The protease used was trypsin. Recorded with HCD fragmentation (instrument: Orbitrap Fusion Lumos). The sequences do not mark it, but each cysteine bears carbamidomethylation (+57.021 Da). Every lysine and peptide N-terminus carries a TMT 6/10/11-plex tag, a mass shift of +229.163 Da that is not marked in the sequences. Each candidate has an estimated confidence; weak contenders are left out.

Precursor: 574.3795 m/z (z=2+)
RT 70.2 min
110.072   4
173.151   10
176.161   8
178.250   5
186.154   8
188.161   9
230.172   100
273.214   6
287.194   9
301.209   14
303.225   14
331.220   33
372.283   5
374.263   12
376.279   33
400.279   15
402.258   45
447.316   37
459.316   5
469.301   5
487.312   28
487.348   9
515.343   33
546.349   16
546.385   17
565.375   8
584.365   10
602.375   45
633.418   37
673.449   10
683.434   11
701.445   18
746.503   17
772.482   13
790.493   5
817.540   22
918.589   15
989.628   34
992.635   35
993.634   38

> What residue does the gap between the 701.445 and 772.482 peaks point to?
Measured gap 71.037 versus residue mass 71.037: a match to alanine (A).

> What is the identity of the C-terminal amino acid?
It is lysine (K).

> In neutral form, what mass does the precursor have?
It is 1146.744 Da, since (m/z − 1.00728) × 2 gives that value.

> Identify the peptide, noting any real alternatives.
TALSVAK
Probability correct: 99%

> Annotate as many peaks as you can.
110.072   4 [none]
173.151   10 [none]
176.161   8 [none]
178.250   5 [none]
186.154   8 [none]
188.161   9 [none]
230.172   100 [tag ion]
273.214   6 [none]
287.194   9 [none]
301.209   14 [none]
303.225   14 [a1]
331.220   33 [b1]
372.283   5 [none]
374.263   12 [a2]
376.279   33 [y1]
400.279   15 [none]
402.258   45 [b2]
447.316   37 [y2]
459.316   5 [none]
469.301   5 [none]
487.312   28 [none]
487.348   9 [a3]
515.343   33 [b3]
546.349   16 [none]
546.385   17 [y3]
565.375   8 [prec-H2O²⁺]
584.365   10 [b4-H2O]
602.375   45 [b4]
633.418   37 [y4]
673.449   10 [a5]
683.434   11 [b5-H2O]
701.445   18 [b5]
746.503   17 [y5]
772.482   13 [b6]
790.493   5 [none]
817.540   22 [y6]
918.589   15 [none]
989.628   34 [none]
992.635   35 [none]
993.634   38 [none]

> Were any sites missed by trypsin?
No site was missed.

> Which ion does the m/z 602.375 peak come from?
The peak at m/z 602.375 comes from b4, that is, the first 4 residues (TALS), charge 1+.

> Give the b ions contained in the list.
b1, b2, b3, b4, b5 and b6.

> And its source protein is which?
Transcriptional regulator, PucR family (Dhaf_1801, B8FQF7), residues 438 to 444.